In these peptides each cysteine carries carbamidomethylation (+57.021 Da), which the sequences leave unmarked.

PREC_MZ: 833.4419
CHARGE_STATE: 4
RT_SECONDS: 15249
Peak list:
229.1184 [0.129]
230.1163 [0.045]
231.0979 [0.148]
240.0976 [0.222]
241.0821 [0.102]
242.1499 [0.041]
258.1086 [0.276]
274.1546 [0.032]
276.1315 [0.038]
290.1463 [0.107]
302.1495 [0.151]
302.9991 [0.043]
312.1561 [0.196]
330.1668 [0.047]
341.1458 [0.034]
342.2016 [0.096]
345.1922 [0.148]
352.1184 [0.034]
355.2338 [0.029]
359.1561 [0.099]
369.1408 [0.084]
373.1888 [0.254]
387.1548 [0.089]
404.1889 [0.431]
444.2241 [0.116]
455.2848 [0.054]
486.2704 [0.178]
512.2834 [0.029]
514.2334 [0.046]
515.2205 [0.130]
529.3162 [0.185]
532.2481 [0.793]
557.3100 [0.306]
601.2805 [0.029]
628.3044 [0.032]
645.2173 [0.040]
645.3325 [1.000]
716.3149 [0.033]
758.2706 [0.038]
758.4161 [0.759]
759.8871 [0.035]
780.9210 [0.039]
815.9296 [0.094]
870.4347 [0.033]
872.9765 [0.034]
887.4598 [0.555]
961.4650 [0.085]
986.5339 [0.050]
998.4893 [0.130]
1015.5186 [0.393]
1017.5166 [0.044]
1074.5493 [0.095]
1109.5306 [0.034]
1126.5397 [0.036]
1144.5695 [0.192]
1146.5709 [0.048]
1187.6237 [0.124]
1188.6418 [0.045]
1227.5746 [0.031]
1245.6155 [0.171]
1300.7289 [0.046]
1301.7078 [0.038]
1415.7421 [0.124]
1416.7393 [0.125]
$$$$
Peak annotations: y2 +DR = 290.1463 | y3 +N = 404.1889 | y4 +Q = 532.2481 | y5 +I = 645.3325 | y6 +I = 758.4161 | y7 +E = 887.4598 | y8 +Q = 1015.5186 | y9 +E = 1144.5695 | y10 +T = 1245.6155 | b4 = 373.1888 | b5 +A = 444.2241 | b6 +L = 557.3100 | b15^2+ = 815.9296 | b18^2+ +LID = 986.5339 | y4-18 = 514.2334 | y4-17 = 515.2205 | y5-17 = 628.3044 | y7-17 = 870.4347 | y8-17 = 998.4893 | y9-18 = 1126.5397 | a4 = 345.1922 | a6 = 529.3162 | internal ID = 229.1184 | internal EQ-28 = 230.1163 | internal TE = 231.0979 | internal EQ-18 = 240.0976 | internal LQ = 242.1499 | internal EQ = 258.1086 | internal PGF = 302.1495 | internal DLT-18 = 312.1561 | internal DLT = 330.1668 | internal TEQ-18 = 341.1458 | internal LID = 342.2016 | internal LQL = 355.2338 | internal TEQ = 359.1561 | internal EQE-18 = 369.1408 | internal EQE = 387.1548 | internal LLID = 455.2848 | internal PGFAL = 486.2704
Proposed sequence: APGFALPELEHNLQLLIDLTEQEIIQNDR picked at isotope +1 (prob. 90%)
PTMs: none | From protein: Tuftelin-interacting protein 11 (TFIP11, Q9UBB9) | Residues: 312-340 | Neutral mass: 3329.738 Da (M+1 peak) | Residues the ladder does not order: A1-F4, P7-L15, L16-D18, D28-R29

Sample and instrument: The sample originates from Homo sapiens. Digestion: trypsin. MS2 fragmentation method: HCD.